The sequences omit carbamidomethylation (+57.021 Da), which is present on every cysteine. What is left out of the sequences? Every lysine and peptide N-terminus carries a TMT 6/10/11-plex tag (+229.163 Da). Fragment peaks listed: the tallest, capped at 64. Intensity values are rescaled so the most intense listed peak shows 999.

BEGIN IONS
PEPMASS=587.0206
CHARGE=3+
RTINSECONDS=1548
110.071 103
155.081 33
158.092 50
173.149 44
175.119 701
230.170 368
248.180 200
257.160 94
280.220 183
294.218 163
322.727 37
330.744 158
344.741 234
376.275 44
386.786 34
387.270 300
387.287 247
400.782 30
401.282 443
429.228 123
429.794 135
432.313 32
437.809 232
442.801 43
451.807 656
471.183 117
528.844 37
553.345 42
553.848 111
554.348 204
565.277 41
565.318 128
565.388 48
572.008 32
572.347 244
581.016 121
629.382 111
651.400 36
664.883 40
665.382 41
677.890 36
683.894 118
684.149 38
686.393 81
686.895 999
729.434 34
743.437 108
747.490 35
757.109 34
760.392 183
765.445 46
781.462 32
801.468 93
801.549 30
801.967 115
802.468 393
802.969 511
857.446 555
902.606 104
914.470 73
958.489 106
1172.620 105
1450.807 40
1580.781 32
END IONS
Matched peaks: 155.081 = internal-PG; 158.092 = y1-NH3; 175.119 = y1; 230.170 = cleaved tag; 257.160 = y2-NH3; 294.218 = b1++; 344.741 = b2++; 387.270 = y3; 401.282 = b3++; 429.228 = y8++; 442.801 = b4-H2O++; 451.807 = b4++; 471.183 = internal-PGSND; 528.844 = b6++; 581.016 = prec-H2O+++; 629.382 = b8++; 677.890 = b9-H2O++; 686.895 = b9++; 743.437 = b10++; 760.392 = y7; 857.446 = y8; 902.606 = b4; 958.489 = y9; 1172.620 = y11
Candidate sequences:
#1 KTLTPGSNDIVR - high
PTMs: only the fixed ones
Intensity explained: 58%
Cleavages seen: 10 of 11
From protein: Cryptocyanin (A0A0A6ZD98)
Position in protein: 536-547
Termini: one end was not made by the enzyme

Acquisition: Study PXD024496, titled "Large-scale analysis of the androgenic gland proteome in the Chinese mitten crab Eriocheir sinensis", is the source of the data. organism=Eriocheir sinensis. Sample conditions: material: androgenic gland. Protease: trypsin. Recorded with HCD fragmentation (instrument: Q Exactive HF).